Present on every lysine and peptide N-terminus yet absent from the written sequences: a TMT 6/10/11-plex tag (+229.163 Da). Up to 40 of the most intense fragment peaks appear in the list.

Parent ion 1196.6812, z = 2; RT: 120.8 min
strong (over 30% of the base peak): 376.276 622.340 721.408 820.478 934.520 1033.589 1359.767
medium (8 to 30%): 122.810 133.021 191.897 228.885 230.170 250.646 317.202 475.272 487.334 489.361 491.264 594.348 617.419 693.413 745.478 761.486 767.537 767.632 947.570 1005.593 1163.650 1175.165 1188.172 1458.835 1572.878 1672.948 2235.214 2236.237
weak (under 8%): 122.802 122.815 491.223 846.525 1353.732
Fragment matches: {"376.276": "y1", "489.361": "y2", "617.419": "y3", "745.478": "y4", "846.525": "y5", "947.570": "y6", "1163.650": "y8", "1359.767": "y10", "1458.835": "y11", "1572.878": "y12", "317.202": "b1", "475.272": "b3", "622.340": "b4", "721.408": "b5", "820.478": "b6", "934.520": "b7", "1033.589": "b8", "594.348": "a4", "693.413": "a5", "1005.593": "a8", "1188.172": "precursor-NH3++", "230.170": "cleaved tag"}
Leading candidate: SGTFVVNVPVTDTTQQIK (99%)
Modified residues: only the fixed ones
Molecular formula: C101[13C]8H180N24[15N]2O33
Matched intensity: 77%
Cleavages seen: 14 of 17
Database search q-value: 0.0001
Neutral mass: 2391.348 Da
Order not shown by the fragments: G2-T3, P9-V10, T11-D12

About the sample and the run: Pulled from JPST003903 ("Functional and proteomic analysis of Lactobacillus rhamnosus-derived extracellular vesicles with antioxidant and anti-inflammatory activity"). The sample was obtained from Lacticaseibacillus rhamnosus. The sample: strain: BS-Pro-8 (KCTC 15876BP); material: bacterial vesicles (extracellular vesicles and cell-derived vesicles, pooled); method: TMT 6-plex, nano-LC C18, Orbitrap Exploris 480; tmt channels: extracellular vesicles and cell-derived vesicles. Proteins were digested with trypsin. The technique used to fragment the peptides was HCD.